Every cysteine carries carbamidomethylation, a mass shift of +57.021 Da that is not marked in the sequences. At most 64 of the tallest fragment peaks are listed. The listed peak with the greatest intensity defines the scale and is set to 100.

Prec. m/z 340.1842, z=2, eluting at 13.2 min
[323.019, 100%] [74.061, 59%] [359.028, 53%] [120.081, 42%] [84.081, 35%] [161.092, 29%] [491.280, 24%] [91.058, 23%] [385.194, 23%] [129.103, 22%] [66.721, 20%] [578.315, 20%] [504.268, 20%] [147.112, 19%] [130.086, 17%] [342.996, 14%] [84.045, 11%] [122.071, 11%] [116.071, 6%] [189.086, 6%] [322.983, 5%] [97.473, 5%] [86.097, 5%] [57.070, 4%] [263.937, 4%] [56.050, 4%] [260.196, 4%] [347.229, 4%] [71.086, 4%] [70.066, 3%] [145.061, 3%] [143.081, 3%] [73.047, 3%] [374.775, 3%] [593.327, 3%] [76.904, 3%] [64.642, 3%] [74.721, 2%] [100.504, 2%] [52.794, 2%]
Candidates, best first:
1) TSGSSIK: near certain
Modifications: none; Monoisotopic mass: 678.3548 Da; Mass error: -1.4 ppm; Intensity explained: 39%; Bonds covered: 5 of 6; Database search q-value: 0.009; Measured neutral mass: 678.354 Da
Matched peaks: a1 (74.06); immonium K-NH3 (84.08); immonium L/I (86.10); y1-H2O (129.10); y1-NH3 (130.09); y1 (147.11); a2 (161.09); b2 (189.09); y2 (260.20); y3 (347.23); y5 (491.28); y6 (578.32)

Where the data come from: The sample derives from Mus musculus. Experimental condition: genotype: wild type. Cleavage enzyme: trypsin. Instrument = Q Exactive Plus; fragmentation = HCD.